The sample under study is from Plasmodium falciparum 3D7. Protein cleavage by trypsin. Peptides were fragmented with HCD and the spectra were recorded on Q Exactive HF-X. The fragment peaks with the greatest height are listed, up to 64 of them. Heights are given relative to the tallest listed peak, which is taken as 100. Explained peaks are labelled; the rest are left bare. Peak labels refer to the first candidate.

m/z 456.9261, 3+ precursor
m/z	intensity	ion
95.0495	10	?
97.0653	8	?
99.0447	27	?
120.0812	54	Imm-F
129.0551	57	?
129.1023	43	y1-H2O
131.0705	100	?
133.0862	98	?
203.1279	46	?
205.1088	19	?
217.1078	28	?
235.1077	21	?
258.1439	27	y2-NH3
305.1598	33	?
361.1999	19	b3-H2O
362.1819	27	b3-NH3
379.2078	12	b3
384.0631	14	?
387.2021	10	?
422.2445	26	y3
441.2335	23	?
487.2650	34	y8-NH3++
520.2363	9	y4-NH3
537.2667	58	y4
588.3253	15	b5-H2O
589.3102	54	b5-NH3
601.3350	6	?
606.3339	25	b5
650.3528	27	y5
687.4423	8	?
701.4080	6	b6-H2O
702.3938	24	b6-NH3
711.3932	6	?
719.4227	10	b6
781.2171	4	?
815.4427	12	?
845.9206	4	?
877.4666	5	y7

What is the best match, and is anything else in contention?
1. QIHLNIIDFQK, 0.99